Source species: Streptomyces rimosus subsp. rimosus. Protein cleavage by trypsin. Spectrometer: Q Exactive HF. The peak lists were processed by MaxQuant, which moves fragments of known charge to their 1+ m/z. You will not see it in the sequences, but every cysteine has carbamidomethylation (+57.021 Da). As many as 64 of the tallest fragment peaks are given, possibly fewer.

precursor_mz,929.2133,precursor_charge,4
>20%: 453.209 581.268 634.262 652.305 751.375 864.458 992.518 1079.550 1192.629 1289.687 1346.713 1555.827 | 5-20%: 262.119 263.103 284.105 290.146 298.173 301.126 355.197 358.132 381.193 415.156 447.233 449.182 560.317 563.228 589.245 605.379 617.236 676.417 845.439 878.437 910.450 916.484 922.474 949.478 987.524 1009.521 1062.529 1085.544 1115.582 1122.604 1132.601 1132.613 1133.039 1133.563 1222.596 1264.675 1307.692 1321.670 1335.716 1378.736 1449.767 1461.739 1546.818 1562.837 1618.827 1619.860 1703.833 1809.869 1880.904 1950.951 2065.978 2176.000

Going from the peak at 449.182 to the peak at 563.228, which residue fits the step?
The peaks are 114.046 apart, matching asparagine (N) with residue mass 114.043.

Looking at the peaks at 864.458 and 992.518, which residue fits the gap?
The match is glutamine (Q): gap 128.060, residue mass 128.059.

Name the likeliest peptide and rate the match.
DFWNADTGMLAALHVLAALGGQDGPLSQLVAQYDR - confident

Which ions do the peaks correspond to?
y2 at 290.146, y3 at 453.209, y4 at 581.268, y5 at 652.305, y6 at 751.375, y7 at 864.458, y8 at 992.518, y9 at 1079.550, y10 at 1192.629, y11 at 1289.687, y12 at 1346.713, y13 at 1461.739, y16 at 1703.833, b2 at 263.103, b3 at 449.182, b4 at 563.228, b5 at 634.262, b16^2 at 878.437, y9-NH3 at 1062.529, b5-NH3 at 617.236, b17-NH3 at 1809.869, b18-NH3 at 1880.904, internal GPLS at 355.197